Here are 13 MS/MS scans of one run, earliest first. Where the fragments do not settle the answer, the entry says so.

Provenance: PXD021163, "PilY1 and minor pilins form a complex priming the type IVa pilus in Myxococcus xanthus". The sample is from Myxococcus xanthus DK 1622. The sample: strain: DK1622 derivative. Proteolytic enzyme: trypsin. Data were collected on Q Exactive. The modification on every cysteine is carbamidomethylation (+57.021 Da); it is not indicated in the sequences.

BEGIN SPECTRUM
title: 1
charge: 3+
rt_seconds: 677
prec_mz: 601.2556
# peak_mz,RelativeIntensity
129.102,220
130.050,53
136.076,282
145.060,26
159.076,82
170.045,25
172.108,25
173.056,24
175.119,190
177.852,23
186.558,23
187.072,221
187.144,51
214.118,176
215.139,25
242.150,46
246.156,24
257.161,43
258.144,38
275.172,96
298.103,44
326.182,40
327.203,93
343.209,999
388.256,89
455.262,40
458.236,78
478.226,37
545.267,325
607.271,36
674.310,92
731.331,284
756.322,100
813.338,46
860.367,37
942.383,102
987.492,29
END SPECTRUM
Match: DGYKYEGEEGESDPAR (prob. 99%)
Modifications: none | Matched intensity: 72% | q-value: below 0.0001 | Precursor neutral mass: 1800.745 Da | Order not shown by the fragments: D1-G2, Y3-E6
Peaks accounted for: 175.119 = y1, 246.156 = y2, 343.209 = y3, 172.108 = y3(2+), 458.236 = y4, 545.267 = y5, 674.310 = y6, 731.331 = y7, 860.367 = y8, 173.056 = b2, 756.322 = b6, 813.338 = b7, 942.383 = b8, 326.182 = y3-NH3, 145.060 = a2, 159.076 = internal EG-CO, 187.072 = internal EG, 478.226 = internal KYEG, 136.076 = Y immonium

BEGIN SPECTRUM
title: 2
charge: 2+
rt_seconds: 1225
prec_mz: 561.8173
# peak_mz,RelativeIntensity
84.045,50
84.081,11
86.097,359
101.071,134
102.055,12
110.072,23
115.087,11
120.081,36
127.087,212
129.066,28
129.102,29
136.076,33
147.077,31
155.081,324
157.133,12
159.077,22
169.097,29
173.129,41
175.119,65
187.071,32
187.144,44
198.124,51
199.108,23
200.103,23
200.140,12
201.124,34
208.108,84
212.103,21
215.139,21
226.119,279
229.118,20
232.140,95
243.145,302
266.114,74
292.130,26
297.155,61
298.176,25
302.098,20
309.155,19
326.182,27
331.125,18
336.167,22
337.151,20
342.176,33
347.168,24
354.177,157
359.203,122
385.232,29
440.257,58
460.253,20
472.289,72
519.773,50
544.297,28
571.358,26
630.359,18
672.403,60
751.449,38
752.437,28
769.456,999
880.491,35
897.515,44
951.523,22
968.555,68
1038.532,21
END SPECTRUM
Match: GPAQPTVLPSR (prob. 99%)
Modifications: none | Matched intensity: 76% | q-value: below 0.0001 | Precursor neutral mass: 1121.620 Da | Order not shown by the fragments: G1-P2, P9-S10
Peaks accounted for: 175.119 = y1, 359.203 = y3, 472.289 = y4, 571.358 = y5, 672.403 = y6, 769.456 = y7, 385.232 = y7(2+), 897.515 = y8, 968.555 = y9, 155.081 = b2, 226.119 = b3, 354.177 = b4, 342.176 = y3-NH3, 751.449 = y7-H2O, 880.491 = y8-NH3, 440.257 = y8-H2O(2+), 951.523 = y9-NH3, 208.108 = b3-H2O, 336.167 = b4-H2O, 337.151 = b4-NH3, 127.087 = a2, 198.124 = a3, 326.182 = a4, 169.097 = internal PA, 173.129 = internal TV-CO, 199.108 = internal PT, 200.103 = internal AQ, 201.124 = internal TV, 297.155 = internal PAQ, 298.176 = internal PTV, 84.045 = Q-NH3 immonium, 86.097 = L/I immonium, 101.071 = Q immonium

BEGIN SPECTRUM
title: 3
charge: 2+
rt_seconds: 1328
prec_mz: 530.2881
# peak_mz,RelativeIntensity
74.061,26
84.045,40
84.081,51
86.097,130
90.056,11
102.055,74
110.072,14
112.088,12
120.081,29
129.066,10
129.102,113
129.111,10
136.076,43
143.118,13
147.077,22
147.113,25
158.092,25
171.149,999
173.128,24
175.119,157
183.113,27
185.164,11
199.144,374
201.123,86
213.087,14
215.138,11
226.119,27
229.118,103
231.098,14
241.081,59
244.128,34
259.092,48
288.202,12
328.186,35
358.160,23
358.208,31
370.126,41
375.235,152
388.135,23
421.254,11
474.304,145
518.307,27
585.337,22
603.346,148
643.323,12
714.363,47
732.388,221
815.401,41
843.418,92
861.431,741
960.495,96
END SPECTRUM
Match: VVM(ox)PAGSARR (prob. 35%) or another sequence or form (prob. 65%)
Precursor neutral mass: 1058.562 Da
Peaks accounted for: 175.119 = y1, 861.431 = y8, 960.495 = y9, 199.144 = b2, 158.092 = y1-NH3, 843.418 = y8-H2O, 171.149 = a2, 129.066 = internal AG, 226.119 = internal PAG, 112.088 = R-NH3 immonium

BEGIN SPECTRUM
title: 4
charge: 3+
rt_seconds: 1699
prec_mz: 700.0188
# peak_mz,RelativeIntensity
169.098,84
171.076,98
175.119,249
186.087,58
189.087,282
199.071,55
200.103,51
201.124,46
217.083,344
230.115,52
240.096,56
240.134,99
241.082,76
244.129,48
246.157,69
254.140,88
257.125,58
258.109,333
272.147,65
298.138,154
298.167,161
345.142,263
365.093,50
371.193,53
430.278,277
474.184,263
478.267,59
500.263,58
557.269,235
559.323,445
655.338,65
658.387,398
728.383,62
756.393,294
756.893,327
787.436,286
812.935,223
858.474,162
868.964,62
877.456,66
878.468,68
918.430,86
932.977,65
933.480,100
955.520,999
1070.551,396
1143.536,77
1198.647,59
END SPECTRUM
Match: SEQELGGAQKDPAEVEALAR (prob. 99%)
Modifications: none | Matched intensity: 85% | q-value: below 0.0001 | Precursor neutral mass: 2097.035 Da | Order not shown by the fragments: S1-E2, G6-Q9, A17-L18
Peaks accounted for: 175.119 = y1, 246.157 = y2, 430.278 = y4, 559.323 = y5, 658.387 = y6, 787.436 = y7, 858.474 = y8, 955.520 = y9, 478.267 = y9(2+), 1070.551 = y10, 1198.647 = y11, 756.393 = y15(2+), 812.935 = y16(2+), 877.456 = y17(2+), 217.083 = b2, 345.142 = b3, 474.184 = b4, 1143.536 = b11, 655.338 = y12-NH3(2+), 932.977 = y18-NH3(2+), 199.071 = b2-H2O, 918.430 = b18-NH3(2+), 189.087 = a2, 169.098 = internal PA, 186.087 = internal GGA, 200.103 = internal AQ, 230.115 = internal EQ-CO, 240.096 = internal EQ-H2O, 244.129 = internal KD, 257.125 = internal GAQ, 258.109 = internal EQ, 298.138 = internal PAE, 371.193 = internal QEL, 756.893 = y15(2+) iso1, 933.480 = y18-NH3(2+) iso1

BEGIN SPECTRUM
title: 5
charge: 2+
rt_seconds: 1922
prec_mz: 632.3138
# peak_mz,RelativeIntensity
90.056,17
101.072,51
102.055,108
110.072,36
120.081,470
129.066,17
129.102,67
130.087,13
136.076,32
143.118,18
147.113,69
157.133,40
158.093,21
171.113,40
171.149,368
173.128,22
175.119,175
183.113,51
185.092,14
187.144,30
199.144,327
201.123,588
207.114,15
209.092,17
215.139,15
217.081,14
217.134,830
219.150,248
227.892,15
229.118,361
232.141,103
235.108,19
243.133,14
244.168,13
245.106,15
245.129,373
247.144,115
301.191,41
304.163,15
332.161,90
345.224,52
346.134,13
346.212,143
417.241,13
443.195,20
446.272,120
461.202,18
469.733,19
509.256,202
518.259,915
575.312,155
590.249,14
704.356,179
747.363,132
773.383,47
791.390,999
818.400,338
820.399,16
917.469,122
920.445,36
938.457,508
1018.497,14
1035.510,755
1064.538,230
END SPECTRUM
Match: VEPFSEETLGR (prob. 99%)
Modifications: none | Matched intensity: 73% | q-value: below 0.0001 | Precursor neutral mass: 1262.613 Da | Order not shown by the fragments: V1-E2
Peaks accounted for: 175.119 = y1, 232.141 = y2, 345.224 = y3, 446.272 = y4, 575.312 = y5, 704.356 = y6, 791.390 = y7, 938.457 = y8, 469.733 = y8(2+), 1035.510 = y9, 518.259 = y9(2+), 229.118 = b2, 158.093 = y1-NH3, 773.383 = y7-H2O, 920.445 = y8-H2O, 509.256 = y9-H2O(2+), 201.123 = a2, 143.118 = internal LG-CO, 171.113 = internal LG, 187.144 = internal TL-CO, 207.114 = internal FS-CO, 215.139 = internal TL, 217.081 = internal SE, 217.134 = internal PF-CO, 235.108 = internal FS, 245.129 = internal PF, 332.161 = internal PFS, 461.202 = internal EPFS, 590.249 = internal PFSEE, 102.055 = E immonium, 120.081 = F immonium

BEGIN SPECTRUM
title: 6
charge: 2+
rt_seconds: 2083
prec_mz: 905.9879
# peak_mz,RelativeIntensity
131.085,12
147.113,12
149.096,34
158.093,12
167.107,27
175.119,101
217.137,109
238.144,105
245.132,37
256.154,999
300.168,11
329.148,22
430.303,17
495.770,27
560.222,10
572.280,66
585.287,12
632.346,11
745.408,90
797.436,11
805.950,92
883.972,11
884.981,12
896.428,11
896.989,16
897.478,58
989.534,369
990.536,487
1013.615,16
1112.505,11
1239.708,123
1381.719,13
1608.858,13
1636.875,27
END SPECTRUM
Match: AEQSRPELTAVAAGIAAR (prob. 90%)
Modifications: none | Matched intensity: 19% | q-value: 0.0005 | Precursor neutral mass: 1809.961 Da | Order not shown by the fragments: A1-E2, S4-R5, P6-E7, L8-G14, I15-A17
Peaks accounted for: 175.119 = y1, 1013.615 = y11, 1239.708 = y13, 805.950 = y16(2+), 329.148 = b3, 572.280 = b5, 1381.719 = b14, 1636.875 = b17, 158.093 = y1-NH3, 300.168 = y3-NH3, 797.436 = y16-NH3(2+), 896.989 = p-H2O(2+), 897.478 = p-NH3(2+)

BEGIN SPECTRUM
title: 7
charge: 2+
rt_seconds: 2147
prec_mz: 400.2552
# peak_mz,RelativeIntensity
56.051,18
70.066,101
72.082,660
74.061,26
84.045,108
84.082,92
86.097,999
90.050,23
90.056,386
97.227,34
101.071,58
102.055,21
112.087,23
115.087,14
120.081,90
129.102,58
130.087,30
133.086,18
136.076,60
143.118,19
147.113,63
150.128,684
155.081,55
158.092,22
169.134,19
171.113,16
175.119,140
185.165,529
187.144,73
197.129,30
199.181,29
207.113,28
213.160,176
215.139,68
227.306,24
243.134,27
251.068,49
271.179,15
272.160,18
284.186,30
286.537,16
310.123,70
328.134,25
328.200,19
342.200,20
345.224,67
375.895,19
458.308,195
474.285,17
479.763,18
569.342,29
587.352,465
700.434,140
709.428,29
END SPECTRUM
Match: VLELGLR (prob. 99%)
Modifications: none | Matched intensity: 62% | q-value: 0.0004 | Precursor neutral mass: 798.496 Da | Order not shown by the fragments: G5-L6
Peaks accounted for: 175.119 = y1, 345.224 = y3, 458.308 = y4, 587.352 = y5, 700.434 = y6, 213.160 = b2, 342.200 = b3, 158.092 = y1-NH3, 271.179 = y2-NH3, 328.200 = y3-NH3, 569.342 = y5-H2O, 185.165 = a2, 143.118 = internal LG-CO, 171.113 = internal LG, 215.139 = internal LE-CO, 243.134 = internal LE, 72.082 = V immonium, 84.045 = E-H2O immonium, 86.097 = L/I immonium, 102.055 = E immonium, 112.087 = R-NH3 immonium

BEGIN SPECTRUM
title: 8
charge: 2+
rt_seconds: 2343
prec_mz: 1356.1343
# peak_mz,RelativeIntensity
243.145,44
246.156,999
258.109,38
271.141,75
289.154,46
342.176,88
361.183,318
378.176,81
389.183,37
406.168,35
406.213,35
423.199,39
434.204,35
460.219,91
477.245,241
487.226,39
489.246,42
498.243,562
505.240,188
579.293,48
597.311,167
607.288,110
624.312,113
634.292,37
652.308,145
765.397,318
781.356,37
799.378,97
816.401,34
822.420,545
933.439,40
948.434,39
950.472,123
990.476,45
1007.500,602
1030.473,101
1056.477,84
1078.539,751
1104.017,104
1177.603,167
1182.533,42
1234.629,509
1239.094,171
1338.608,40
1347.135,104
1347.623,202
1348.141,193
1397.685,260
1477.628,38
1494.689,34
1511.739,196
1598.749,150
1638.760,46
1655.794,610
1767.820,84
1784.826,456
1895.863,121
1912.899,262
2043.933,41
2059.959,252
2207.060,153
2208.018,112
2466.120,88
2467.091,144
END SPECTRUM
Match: AYGGGVFFQEGSNYGVAGQGPAVHDAR (prob. 99%)
Modifications: none | Matched intensity: 91% | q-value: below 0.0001 | Precursor neutral mass: 2710.254 Da | Order not shown by the fragments: A1-Y2, A26-R27
Peaks accounted for: 246.156 = y2, 361.183 = y3, 498.243 = y4, 597.311 = y5, 765.397 = y7, 822.420 = y8, 950.472 = y9, 1007.500 = y10, 1078.539 = y11, 1177.603 = y12, 1234.629 = y13, 1397.685 = y14, 1511.739 = y15, 1598.749 = y16, 1655.794 = y17, 1784.826 = y18, 1912.899 = y19, 2059.959 = y20, 1030.473 = y20(2+), 2207.060 = y21, 1104.017 = y21(2+), 1239.094 = y25(2+), 406.168 = b5, 505.240 = b6, 652.308 = b7, 799.378 = b8, 1056.477 = b10, 1477.628 = b14, 2043.933 = b21, 2466.120 = b25, 579.293 = y5-H2O, 933.439 = y9-NH3, 990.476 = y10-NH3, 1494.689 = y15-NH3, 1638.760 = y17-NH3, 1767.820 = y18-NH3, 1895.863 = y19-NH3, 948.434 = y19-NH3(2+), 487.226 = b6-H2O, 634.292 = b7-H2O, 781.356 = b8-H2O, 1182.533 = b12-H2O, 378.176 = a5, 477.245 = a6, 624.312 = a7, 1347.135 = p-H2O(2+), 1347.623 = p-NH3(2+), 258.109 = internal QE, 271.141 = internal GGGV, 423.199 = internal AVHD, 434.204 = internal NYGV

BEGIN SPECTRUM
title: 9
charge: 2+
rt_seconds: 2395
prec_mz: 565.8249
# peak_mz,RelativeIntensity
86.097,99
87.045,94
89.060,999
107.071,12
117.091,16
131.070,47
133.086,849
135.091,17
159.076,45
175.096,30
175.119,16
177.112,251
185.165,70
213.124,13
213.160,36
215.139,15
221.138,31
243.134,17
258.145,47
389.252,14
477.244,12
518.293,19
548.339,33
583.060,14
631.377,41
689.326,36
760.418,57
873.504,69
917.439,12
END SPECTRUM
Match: TGVLEIETIR (prob. 90%)
Modifications: none | Matched intensity: 14% | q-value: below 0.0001 | Precursor neutral mass: 1129.635 Da | Order not shown by the fragments: T1-G2, T8-I9
Peaks accounted for: 175.119 = y1, 389.252 = y3, 518.293 = y4, 631.377 = y5, 760.418 = y6, 873.504 = y7, 159.076 = b2, 258.145 = b3, 86.097 = L/I immonium

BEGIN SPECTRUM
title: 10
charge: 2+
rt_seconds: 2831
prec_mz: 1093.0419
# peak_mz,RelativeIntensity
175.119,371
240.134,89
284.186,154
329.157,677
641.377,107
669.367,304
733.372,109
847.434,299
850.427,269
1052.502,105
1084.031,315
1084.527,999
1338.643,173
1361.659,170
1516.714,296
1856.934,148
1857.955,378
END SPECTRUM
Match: RGDIAGVPEQWEWSASAGLR (prob. 60%) or another sequence or form (prob. 40%)
Precursor neutral mass: 2184.069 Da
Peaks accounted for: 175.119 = y1, 847.434 = y8, 1516.714 = y13, 1856.934 = y17, 329.157 = b3, 669.367 = b7, 1338.643 = b12, 641.377 = a7, 1084.031 = p-H2O(2+), 1084.527 = p-NH3(2+)

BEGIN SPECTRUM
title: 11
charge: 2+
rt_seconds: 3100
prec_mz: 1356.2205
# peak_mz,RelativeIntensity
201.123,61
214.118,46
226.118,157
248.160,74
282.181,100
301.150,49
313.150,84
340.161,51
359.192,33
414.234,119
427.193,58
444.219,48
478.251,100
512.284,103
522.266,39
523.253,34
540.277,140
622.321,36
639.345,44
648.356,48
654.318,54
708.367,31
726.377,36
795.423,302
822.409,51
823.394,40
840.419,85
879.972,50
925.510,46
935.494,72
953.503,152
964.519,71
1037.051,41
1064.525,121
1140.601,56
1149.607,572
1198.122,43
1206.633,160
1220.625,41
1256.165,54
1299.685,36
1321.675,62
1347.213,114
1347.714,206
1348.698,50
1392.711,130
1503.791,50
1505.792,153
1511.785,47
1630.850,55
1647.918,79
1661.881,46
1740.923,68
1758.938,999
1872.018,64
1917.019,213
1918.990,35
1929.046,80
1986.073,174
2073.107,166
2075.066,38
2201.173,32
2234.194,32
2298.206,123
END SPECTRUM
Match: LSVNPQSGGLPGVLATRPGDFGLTETK (prob. 99%)
Modifications: none | Matched intensity: 88% | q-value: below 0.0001 | Precursor neutral mass: 2710.426 Da | Order not shown by the fragments: V3-N4, G12-V13, P18-D20, G22-L23, T24-E25, T26-K27
Peaks accounted for: 248.160 = y2, 478.251 = y4, 648.356 = y6, 795.423 = y7, 1064.525 = y10, 1220.625 = y11, 1321.675 = y12, 1392.711 = y13, 1505.792 = y14, 1661.881 = y16, 1758.938 = y17, 879.972 = y17(2+), 1872.018 = y18, 1929.046 = y19, 1986.073 = y20, 2073.107 = y21, 1037.051 = y21(2+), 2201.173 = y22, 2298.206 = y23, 1149.607 = y23(2+), 1256.165 = y25(2+), 1299.685 = y26(2+), 201.123 = b2, 414.234 = b4, 639.345 = b6, 726.377 = b7, 840.419 = b9, 953.503 = b10, 1647.918 = b17, 1917.019 = b20, 2234.194 = b23, 359.192 = y3-H2O, 1740.923 = y17-H2O, 1140.601 = y23-H2O(2+), 1198.122 = y24-NH3(2+), 282.181 = b3-H2O, 622.321 = b6-NH3, 708.367 = b7-H2O, 822.409 = b9-H2O, 823.394 = b9-NH3, 935.494 = b10-H2O, 925.510 = a10, 1347.213 = p-H2O(2+), 1347.714 = p-NH3(2+), 214.118 = internal VN, 226.118 = internal PQ, 301.150 = internal SVN, 313.150 = internal PQS, 340.161 = internal NPQ, 427.193 = internal NPQS, 540.277 = internal PQSGGL

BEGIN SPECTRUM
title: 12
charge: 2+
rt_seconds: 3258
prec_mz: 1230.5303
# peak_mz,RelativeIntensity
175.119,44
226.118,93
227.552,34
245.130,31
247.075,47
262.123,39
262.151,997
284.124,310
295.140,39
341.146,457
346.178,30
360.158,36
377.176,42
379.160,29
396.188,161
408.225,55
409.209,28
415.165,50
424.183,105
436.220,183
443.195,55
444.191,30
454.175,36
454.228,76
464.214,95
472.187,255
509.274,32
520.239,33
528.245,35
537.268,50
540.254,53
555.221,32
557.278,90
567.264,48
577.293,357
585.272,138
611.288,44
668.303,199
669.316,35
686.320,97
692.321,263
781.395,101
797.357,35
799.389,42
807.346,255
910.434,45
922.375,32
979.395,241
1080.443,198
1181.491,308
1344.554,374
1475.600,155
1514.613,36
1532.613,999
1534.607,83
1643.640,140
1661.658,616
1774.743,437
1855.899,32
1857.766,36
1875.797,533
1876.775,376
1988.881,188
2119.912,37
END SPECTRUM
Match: GPADMLTLEGMYTTGDDDLSDSR (prob. 99%)
Modifications: none | Matched intensity: 84% | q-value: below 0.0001 | Precursor neutral mass: 2459.046 Da | Order not shown by the fragments: G1-A3
Peaks accounted for: 175.119 = y1, 262.151 = y2, 377.176 = y3, 464.214 = y4, 577.293 = y5, 692.321 = y6, 807.346 = y7, 922.375 = y8, 979.395 = y9, 1080.443 = y10, 1181.491 = y11, 1344.554 = y12, 1475.600 = y13, 1532.613 = y14, 1661.658 = y15, 1774.743 = y16, 1875.797 = y17, 1988.881 = y18, 2119.912 = y19, 226.118 = b3, 341.146 = b4, 472.187 = b5, 585.272 = b6, 686.320 = b7, 1514.613 = y14-H2O, 1643.640 = y15-H2O, 1857.766 = y17-H2O, 454.175 = b5-H2O, 567.264 = b6-H2O, 668.303 = b7-H2O, 781.395 = b8-H2O, 910.434 = b9-H2O, 444.191 = a5, 557.278 = a6, 245.130 = internal ML, 247.075 = internal DM, 284.124 = internal PAD, 346.178 = internal MLT, 360.158 = internal DML, 415.165 = internal PADM, 528.245 = internal PADML

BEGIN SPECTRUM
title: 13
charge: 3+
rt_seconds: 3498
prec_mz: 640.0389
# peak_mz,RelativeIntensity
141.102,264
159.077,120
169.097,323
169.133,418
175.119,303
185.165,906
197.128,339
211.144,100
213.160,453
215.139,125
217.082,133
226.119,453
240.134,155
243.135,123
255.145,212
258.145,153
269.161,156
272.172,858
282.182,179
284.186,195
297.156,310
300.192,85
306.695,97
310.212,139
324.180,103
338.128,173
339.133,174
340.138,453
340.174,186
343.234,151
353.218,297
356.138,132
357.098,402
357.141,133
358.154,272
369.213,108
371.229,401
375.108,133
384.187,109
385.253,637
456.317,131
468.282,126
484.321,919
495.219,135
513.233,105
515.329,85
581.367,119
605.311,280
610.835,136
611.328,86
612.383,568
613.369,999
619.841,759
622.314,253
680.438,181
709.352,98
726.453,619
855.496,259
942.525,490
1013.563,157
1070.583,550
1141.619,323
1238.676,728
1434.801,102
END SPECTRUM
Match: IVSALPVPAGASELEVIPR (prob. 99%)
Modifications: none | Matched intensity: 72% | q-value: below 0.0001 | Precursor neutral mass: 1917.095 Da | Order not shown by the fragments: I1-V2, L5-P6, E15-V16
Peaks accounted for: 175.119 = y1, 272.172 = y2, 385.253 = y3, 613.369 = y5, 726.453 = y6, 855.496 = y7, 942.525 = y8, 1013.563 = y9, 1070.583 = y10, 1141.619 = y11, 1238.676 = y12, 619.841 = y12(2+), 213.160 = b2, 300.192 = b3, 371.229 = b4, 581.367 = b6, 680.438 = b7, 255.145 = y2-NH3, 610.835 = y12-H2O(2+), 611.328 = y12-NH3(2+), 282.182 = b3-H2O, 353.218 = b4-H2O, 185.165 = a2, 343.234 = a4, 141.102 = internal PA-CO, 159.077 = internal SA, 169.097 = internal PA, 169.133 = internal PV-CO, 197.128 = internal PV, 211.144 = internal LP, 215.139 = internal EL-CO, 217.082 = internal SE, 226.119 = internal PAG, 240.134 = internal VSA-H2O, 243.135 = internal EL, 258.145 = internal VSA, 297.156 = internal PAGA, 310.212 = internal LPV, 369.213 = internal SALP, 384.187 = internal PAGAS, 513.233 = internal PAGASE